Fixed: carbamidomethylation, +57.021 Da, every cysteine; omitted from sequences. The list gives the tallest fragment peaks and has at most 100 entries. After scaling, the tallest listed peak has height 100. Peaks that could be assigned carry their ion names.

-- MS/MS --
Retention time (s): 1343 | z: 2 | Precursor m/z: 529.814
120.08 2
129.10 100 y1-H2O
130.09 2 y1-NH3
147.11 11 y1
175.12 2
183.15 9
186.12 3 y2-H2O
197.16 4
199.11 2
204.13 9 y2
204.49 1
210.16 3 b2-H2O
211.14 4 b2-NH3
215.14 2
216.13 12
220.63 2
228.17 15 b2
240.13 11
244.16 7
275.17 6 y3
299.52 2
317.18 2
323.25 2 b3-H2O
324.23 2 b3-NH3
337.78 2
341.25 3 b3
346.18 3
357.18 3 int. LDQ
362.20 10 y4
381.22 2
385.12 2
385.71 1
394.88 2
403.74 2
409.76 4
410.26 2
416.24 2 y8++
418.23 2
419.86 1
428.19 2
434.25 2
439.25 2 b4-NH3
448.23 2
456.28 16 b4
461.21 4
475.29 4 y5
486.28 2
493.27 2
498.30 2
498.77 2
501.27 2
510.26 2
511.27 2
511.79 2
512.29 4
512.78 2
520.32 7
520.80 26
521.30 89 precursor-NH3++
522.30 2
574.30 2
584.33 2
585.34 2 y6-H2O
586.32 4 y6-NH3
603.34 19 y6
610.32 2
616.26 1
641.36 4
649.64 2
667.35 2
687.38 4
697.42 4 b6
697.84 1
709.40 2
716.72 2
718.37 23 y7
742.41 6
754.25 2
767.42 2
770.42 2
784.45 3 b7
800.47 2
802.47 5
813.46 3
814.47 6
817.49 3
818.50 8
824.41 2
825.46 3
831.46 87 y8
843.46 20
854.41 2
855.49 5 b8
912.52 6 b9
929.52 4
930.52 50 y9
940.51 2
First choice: KVLDQLSAGK
ID confidence: almost certain
Other contenders: none
Modified residues: none
Matched intensity: 67%
Observed mass: 1057.613 Da

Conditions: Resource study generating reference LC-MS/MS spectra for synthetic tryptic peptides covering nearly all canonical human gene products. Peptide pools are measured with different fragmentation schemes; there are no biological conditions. Experimental condition: run type: standard. How were the ions fragmented? By HCD. Source: synthetic peptides.